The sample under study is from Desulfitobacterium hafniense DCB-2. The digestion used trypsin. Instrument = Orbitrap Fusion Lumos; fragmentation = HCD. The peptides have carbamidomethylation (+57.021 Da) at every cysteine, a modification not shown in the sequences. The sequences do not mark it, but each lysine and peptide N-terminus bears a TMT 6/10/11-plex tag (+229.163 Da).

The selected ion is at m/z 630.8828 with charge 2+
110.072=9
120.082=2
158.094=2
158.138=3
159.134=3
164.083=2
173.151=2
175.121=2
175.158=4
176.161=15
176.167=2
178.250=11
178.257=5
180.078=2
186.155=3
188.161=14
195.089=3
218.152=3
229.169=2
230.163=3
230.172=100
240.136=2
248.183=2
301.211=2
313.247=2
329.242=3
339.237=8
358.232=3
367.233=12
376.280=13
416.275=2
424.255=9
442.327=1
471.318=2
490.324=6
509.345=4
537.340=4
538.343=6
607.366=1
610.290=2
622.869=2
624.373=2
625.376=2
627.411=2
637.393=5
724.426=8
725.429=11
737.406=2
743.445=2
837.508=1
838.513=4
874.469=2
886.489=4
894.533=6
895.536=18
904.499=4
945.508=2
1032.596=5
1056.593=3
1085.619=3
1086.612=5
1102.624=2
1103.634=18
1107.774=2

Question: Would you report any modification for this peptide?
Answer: No, none.

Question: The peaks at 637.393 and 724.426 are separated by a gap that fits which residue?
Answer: Between the peaks lies a gap of 87.033, matching serine (S), for which the residue mass is 87.032.

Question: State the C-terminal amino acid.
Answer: Lysine, K.

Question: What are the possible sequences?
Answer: HGISFNK
Certainty: very high, 99%

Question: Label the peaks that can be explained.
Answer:
  376.280 y1
  490.324 y2
  637.393 y3
  724.426 y4
  837.508 y5
  894.533 y6
  367.233 b1
  424.255 b2
  537.340 b3
  624.373 b4
  339.237 a1
  509.345 a3
  110.072 H immonium
  120.082 F immonium
  230.172 cleaved tag

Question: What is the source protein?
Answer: 60 kDa chaperonin (Dhaf_0719, B8FVZ7), residues 189 to 195.

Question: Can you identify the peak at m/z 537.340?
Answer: At m/z 537.340 the ion is b3, which denotes the first 3 residues (HGI), charge 1+.